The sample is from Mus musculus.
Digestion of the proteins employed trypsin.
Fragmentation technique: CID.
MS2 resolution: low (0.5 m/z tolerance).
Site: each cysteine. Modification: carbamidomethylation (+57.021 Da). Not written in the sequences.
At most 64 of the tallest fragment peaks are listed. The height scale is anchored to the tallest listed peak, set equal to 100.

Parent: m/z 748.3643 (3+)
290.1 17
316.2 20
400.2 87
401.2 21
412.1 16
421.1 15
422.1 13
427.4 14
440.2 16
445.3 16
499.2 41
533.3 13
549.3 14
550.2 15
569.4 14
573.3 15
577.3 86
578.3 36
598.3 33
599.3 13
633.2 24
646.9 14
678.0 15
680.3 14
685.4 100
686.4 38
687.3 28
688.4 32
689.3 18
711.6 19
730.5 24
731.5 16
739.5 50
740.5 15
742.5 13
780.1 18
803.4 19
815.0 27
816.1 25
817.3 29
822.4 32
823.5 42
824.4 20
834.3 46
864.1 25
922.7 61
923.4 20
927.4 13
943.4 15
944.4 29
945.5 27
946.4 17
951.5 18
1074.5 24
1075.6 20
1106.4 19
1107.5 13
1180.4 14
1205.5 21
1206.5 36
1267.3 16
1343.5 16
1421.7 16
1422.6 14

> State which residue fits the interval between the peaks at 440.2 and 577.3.
A residue mass of 137.1, that of histidine (H), matches the observed gap of 137.1.

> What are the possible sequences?
RSPVHPESSEGEEHSVVPQR (high)

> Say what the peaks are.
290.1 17 unassigned
316.2 20 unassigned
400.2 87 y3
401.2 21 y3 M+1
412.1 16 unassigned
421.1 15 unassigned
422.1 13 unassigned
427.4 14 unassigned
440.2 16 b4
445.3 16 unassigned
499.2 41 y4
533.3 13 unassigned
549.3 14 a5 or b15(3+)
550.2 15 unassigned
569.4 14 y10(2+)
573.3 15 b11-H2O(2+)
577.3 86 b5
578.3 36 b5 M+1
598.3 33 y5
599.3 13 y5 M+1
633.2 24 unassigned
646.9 14 b12(2+)
678.0 15 unassigned
680.3 14 unassigned
685.4 100 y6
686.4 38 y6 M+1
687.3 28 unassigned
688.4 32 unassigned
689.3 18 unassigned
711.6 19 unassigned
730.5 24 unassigned
731.5 16 unassigned
739.5 50 unassigned
740.5 15 unassigned
742.5 13 prec-H2O(3+)
780.1 18 b14(2+)
803.4 19 b7
815.0 27 unassigned
816.1 25 unassigned
817.3 29 unassigned
822.4 32 y7
823.5 42 b15(2+)
824.4 20 unassigned
834.3 46 y15(2+)
864.1 25 b16-H2O(2+)
922.7 61 b17(2+)
923.4 20 unassigned
927.4 13 unassigned
943.4 15 unassigned
944.4 29 unassigned
945.5 27 unassigned
946.4 17 unassigned
951.5 18 y8
1074.5 24 unassigned
1075.6 20 unassigned
1106.4 19 b10
1107.5 13 b10 M+1
1180.4 14 unassigned
1205.5 21 unassigned
1206.5 36 unassigned
1267.3 16 unassigned
1343.5 16 unassigned
1421.7 16 b13
1422.6 14 b13 M+1